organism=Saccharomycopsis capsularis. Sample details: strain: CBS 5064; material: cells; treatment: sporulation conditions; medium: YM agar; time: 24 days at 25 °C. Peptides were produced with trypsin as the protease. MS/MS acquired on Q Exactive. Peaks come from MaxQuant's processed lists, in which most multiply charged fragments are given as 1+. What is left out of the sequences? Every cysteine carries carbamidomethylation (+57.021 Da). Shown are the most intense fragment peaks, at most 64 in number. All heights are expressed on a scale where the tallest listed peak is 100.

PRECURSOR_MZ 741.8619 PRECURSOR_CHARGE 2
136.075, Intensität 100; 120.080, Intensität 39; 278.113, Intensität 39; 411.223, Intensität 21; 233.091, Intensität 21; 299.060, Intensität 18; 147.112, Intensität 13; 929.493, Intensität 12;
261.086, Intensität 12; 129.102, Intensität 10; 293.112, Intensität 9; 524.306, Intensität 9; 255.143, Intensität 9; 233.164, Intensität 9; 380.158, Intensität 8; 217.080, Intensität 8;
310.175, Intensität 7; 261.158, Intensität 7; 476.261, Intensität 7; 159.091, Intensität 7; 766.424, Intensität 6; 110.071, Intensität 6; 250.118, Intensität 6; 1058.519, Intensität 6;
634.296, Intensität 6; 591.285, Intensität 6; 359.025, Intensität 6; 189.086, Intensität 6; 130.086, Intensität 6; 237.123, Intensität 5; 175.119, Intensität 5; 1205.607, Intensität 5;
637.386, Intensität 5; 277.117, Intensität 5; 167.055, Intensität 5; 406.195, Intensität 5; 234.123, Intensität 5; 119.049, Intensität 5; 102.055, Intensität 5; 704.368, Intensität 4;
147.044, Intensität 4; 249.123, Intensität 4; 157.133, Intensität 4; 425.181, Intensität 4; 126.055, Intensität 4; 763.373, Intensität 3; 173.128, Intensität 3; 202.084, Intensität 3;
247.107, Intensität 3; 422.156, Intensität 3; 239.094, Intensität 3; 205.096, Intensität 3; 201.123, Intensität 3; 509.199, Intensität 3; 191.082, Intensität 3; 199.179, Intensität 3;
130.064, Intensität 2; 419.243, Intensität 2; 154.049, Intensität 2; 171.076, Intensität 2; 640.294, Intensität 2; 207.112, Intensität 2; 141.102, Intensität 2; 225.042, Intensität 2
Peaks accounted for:
m/z 136.075: immonium Y
m/z 120.080: immonium F
m/z 278.113: b2
m/z 411.223: y3
m/z 147.112: y1
m/z 929.493: y7
m/z 261.086: b2-NH3
m/z 129.102: y1-H2O
m/z 293.112: int(EY)
m/z 524.306: y4
m/z 310.175: y2
m/z 766.424: y6
m/z 250.118: a2
m/z 130.086: y1-NH3
m/z 1205.607: y9
m/z 637.386: y5
m/z 277.117: int(FE)
m/z 406.195: int(YEL)
m/z 102.055: immonium E
m/z 249.123: int(FE-CO)
m/z 425.181: b3
m/z 422.156: int(EYE)
Ranked matches: {"YNFEYELITYK": "99%"}
PTMs: none; Molecular formula: C72H99N13O21; Calculated monoisotopic mass: 1481.7078 Da; Intensity explained: 60%; Backbone bonds with an ion: 9 of 10; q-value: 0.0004; Protein: Kre5 protein (DASC09_029260, A0AAV5QLT8); Location: 1346-1356